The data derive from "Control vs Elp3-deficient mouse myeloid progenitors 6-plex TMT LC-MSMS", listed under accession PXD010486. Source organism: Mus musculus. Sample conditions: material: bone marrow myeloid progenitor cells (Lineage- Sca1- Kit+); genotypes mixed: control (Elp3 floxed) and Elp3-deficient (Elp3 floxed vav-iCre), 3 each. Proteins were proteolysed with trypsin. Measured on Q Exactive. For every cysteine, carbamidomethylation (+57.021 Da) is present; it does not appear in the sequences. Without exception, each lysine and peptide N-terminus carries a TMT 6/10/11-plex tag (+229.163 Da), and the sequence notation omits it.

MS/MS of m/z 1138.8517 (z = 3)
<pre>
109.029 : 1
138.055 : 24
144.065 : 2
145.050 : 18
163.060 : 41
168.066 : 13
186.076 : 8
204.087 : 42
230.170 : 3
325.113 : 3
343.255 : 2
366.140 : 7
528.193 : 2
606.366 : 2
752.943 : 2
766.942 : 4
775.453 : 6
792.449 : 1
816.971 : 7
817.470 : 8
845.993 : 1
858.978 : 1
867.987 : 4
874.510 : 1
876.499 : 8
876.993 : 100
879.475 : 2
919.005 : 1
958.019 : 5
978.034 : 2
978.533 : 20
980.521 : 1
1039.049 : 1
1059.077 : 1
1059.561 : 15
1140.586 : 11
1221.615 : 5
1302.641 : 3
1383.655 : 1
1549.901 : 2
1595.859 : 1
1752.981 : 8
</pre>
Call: LN[+1864.6342]LTSWKET (prob. 90%)
Modified residues: an N-glycan of composition HexNAc2Hex9 on N2; Formula: C135[13C]8H234N16[15N]2O75; Monoisotopic mass: 3413.5259 Da; Error: +2.2 ppm; Bonds covered: 5 of 8; Source protein: Myeloperoxidase (Mpo, P11247); Precursor neutral mass: 3413.533 Da; Residues the ladder does not order: N2-L3, K7-T9
Peak identities: {"HexNAc fragment": 138.06, "HexNAc fragment": 144.07, "HexNAc-2H2O": 168.07, "HexNAc-H2O": 186.08, "HexNAc": 204.09, "whole tag": 230.17, "b1": 343.26, "HexHexNAc": 366.14, "Hex2HexNAc": 528.19, "y3": 606.37, "Y0++": 775.45, "y4": 792.45, "Y1++": 876.99, "y5": 879.48, "Y2++": 978.53, "y6": 980.52, "Y3++": 1059.56, "Y4++": 1140.59, "Y5++": 1221.62, "Y0": 1549.90, "Y1": 1752.98}